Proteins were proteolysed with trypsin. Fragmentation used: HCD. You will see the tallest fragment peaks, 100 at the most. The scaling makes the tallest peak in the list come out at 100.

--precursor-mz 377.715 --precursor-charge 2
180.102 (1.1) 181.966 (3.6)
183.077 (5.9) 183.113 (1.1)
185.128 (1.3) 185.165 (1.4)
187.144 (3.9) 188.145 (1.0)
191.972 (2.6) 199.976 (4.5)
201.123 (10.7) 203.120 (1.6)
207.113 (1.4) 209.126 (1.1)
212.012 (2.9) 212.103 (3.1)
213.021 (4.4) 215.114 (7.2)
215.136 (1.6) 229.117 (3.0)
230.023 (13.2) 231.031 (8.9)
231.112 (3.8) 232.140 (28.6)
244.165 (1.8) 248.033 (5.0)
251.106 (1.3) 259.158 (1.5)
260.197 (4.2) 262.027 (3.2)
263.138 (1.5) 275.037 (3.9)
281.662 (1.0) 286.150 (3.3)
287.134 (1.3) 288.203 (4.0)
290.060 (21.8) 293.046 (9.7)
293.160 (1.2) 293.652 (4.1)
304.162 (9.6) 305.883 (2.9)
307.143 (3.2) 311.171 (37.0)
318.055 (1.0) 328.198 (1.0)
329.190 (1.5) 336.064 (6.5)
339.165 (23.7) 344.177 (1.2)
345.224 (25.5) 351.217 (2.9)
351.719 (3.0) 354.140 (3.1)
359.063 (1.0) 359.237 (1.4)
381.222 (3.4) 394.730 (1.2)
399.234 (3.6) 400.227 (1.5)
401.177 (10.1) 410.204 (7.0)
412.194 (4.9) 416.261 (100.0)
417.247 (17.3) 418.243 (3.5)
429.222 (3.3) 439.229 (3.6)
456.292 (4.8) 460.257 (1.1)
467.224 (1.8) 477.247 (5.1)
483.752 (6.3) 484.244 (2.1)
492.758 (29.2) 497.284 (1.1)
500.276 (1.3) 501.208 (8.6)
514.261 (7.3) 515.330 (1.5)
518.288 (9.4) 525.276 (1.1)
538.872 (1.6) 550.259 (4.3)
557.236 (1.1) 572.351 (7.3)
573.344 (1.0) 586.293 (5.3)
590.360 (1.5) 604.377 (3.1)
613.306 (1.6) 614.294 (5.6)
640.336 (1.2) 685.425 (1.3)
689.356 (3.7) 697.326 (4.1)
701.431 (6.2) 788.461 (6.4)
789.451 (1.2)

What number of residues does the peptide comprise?
Residues: 8.

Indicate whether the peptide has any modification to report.
Yes. Modification(s): cyclisation to pyroglutamate on the N-terminus.

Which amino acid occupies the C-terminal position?
Arginine, i.e. R.

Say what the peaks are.
232.140,y_2
345.224,y_3
416.261,y_4
515.330,y_5
572.351,y_6
183.077,b_2
339.165,b_4
410.204,b_5
215.114,y_2-NH3
328.198,y_3-NH3
399.234,y_4-NH3
212.103,a_3
311.171,a_4

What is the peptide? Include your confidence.
[-17.0265]-QAGVAIGR
Confidence in the match: firm

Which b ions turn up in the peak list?
b2, b4 and b5.

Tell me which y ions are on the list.
y2, y3, y4, y5 and y6.